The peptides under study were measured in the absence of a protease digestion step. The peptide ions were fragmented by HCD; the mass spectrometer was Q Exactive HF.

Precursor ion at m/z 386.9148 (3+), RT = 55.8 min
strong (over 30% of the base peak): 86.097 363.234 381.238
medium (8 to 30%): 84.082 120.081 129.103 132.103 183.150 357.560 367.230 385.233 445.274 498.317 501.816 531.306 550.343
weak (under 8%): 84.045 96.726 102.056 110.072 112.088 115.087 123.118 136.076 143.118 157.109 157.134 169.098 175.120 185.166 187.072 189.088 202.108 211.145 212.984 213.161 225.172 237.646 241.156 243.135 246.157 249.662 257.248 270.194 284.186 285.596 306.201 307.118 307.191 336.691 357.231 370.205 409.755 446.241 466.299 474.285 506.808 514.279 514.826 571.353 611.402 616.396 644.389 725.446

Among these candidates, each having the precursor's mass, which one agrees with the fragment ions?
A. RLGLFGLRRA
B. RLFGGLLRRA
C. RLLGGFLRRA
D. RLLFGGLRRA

Result: B, RLFGGLLRRA. Series b and y, matched ions: 5 for A, 8 for B, 5 for C and 5 for D.

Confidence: 99%
Identified fragments:
* 246.16 = y2
* 445.27 = y8++
* 501.82 = y9++
* 270.19 = b2
* 474.29 = b4
* 237.65 = b4++
* 531.31 = b5
* 644.39 = b6
* 385.23 = y3-NH3
* 498.32 = y4-NH3
* 249.66 = y4-NH3++
* 611.40 = y5-NH3
* 306.20 = y5-NH3++
* 725.45 = y7-NH3
* 514.28 = b5-NH3
* 616.40 = a6
* 381.24 = precursor-NH3+++
* 86.10 = imm L/I
* 112.09 = imm R-NH3
* 120.08 = imm F